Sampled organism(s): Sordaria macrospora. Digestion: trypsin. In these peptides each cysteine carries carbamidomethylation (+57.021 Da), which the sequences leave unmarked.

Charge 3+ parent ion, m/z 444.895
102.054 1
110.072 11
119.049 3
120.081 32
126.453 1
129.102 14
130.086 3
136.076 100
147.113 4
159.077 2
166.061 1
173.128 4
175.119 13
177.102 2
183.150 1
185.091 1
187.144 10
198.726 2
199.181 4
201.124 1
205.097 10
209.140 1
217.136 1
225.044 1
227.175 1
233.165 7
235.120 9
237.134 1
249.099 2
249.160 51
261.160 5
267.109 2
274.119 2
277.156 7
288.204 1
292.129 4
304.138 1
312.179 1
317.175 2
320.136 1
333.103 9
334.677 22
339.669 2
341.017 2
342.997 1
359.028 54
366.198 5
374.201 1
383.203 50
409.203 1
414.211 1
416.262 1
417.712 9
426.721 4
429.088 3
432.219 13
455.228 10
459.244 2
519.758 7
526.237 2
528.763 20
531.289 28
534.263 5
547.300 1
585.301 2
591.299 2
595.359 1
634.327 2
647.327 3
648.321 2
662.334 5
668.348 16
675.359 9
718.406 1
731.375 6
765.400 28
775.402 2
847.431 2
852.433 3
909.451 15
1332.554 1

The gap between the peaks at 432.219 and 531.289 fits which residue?
With a residue mass of 99.068, valine (V) matches the gap of 99.070.

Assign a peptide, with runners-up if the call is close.
YLFGSPHVQER (99%)

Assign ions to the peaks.
102.05 Imm-E
110.07 Imm-H
120.08 Imm-F
136.08 Imm-Y
175.12 y1+
177.10 internal FG-CO
185.09 internal SP
205.10 internal FG
209.14 internal HV-CO
233.17 internal LF-CO
235.12 internal PH
237.13 internal HV
249.16 a2+
261.16 internal LF
274.12 internal FGS-H2O
277.16 b2+
292.13 internal FGS
334.68 y5++
374.20 y6-H2O++
383.20 y6++
414.21 y3-H2O+
417.71 y7-H2O++
426.72 y7++
432.22 y3+
455.23 y8++
519.76 y9-H2O++
528.76 y9++
531.29 y4+
585.30 y10++
668.35 y5+
765.40 y6+
852.43 y7+
909.45 y8+

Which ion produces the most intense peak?
m/z: 136.076 | Ion: Imm-Y | Description: the immonium ion of tyrosine

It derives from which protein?
E3 ubiquitin-protein ligase (SMACR_02955, A0A8S8ZUU7), residues 704 to 714.

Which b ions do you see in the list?
b2.